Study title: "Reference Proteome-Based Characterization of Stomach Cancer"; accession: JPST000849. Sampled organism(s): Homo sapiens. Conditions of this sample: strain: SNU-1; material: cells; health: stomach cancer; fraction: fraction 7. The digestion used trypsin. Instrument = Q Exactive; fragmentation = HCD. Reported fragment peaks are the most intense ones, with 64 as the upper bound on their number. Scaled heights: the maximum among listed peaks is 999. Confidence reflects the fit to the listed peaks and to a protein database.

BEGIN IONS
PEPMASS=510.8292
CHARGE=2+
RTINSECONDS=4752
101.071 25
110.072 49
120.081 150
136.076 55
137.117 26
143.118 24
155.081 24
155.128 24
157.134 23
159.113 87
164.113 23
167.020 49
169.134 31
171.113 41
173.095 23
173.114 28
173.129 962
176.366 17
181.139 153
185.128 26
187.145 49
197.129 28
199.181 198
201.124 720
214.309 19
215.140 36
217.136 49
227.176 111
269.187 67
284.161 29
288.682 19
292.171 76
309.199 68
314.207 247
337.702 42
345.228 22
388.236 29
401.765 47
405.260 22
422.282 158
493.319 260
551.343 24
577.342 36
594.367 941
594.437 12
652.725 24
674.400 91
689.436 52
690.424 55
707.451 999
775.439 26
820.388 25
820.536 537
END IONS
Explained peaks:
181.14 y1 +R(+6.02)
309.20 y2 +Q
422.28 y3 +L
493.32 y4 +A
594.37 y5 +T
707.45 y6 +L
820.54 y7 +I
201.12 b2 +SL
314.21 b3 +I
164.11 y1-NH3
292.17 y2-NH3
405.26 y3-NH3
577.34 y5-NH3
288.68 y5-H2O^2
689.44 y6-H2O
690.42 y6-NH3
345.23 y6-H2O^2
401.77 y7-H2O^2
173.13 a2
157.13 int(AL-CO)
185.13 int(AL)
187.15 int(LT-CO)
197.13 int(LT-H2O)
199.18 int(LI-CO)
215.14 int(LT)
227.18 int(LI)
101.07 immonium Q
Call: SLILTALQR(+6.02) [firm, 99%]
Chemical formula: C39[13C]6H83N13O13 | Share of listed intensity explained: 85% | Backbone bonds with an ion: 7 of 8 | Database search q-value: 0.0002 | Protein: Importin-4 (IPO4, Q8TEX9) | Location: 82-90 | Precursor neutral mass: 1019.644 Da | Order not fixed by the main ion series: S1-L2